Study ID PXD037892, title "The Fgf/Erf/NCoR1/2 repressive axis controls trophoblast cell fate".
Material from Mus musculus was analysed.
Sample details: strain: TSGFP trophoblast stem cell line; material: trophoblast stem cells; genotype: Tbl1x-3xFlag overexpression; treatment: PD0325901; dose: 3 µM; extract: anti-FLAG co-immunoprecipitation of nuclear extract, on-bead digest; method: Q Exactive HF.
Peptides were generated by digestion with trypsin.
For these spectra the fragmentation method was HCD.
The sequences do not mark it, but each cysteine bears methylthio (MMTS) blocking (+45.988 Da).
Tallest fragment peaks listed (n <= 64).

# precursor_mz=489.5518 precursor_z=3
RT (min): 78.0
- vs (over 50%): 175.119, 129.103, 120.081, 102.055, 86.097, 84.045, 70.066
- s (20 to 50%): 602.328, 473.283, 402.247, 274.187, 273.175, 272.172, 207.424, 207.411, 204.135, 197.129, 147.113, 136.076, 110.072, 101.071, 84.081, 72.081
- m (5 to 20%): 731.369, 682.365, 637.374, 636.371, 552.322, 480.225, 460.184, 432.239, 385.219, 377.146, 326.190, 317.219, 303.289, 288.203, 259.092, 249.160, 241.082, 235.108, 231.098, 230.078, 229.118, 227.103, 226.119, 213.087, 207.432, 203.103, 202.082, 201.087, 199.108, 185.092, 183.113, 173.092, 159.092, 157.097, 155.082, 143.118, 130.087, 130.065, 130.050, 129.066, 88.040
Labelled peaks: 175.119: y1; 274.187: y2; 402.247: y3; 473.283: y4; 602.328: y5; 731.369: y6; 230.078: b2; 377.146: b3; 385.219: y3-NH3; 460.184: b4-H2O; 202.082: a2; 72.081: immonium V; 84.045: immonium E-H2O; 88.040: immonium D; 101.071: immonium Q; 102.055: immonium E; 120.081: immonium F
Leading candidate: NDFTEEEEAQVR
Chance of being right: 0.99
Other possibilities: -
Mods: none | Theoretical neutral mass: 1465.6321 Da | Error: +1.0 ppm | Protein: S-phase kinase-associated protein 1 (Skp1, Q9WTX5) | Residues: 143-154 | Organism: Mus musculus | Residues the ladder does not order: N1-D2, T4-E6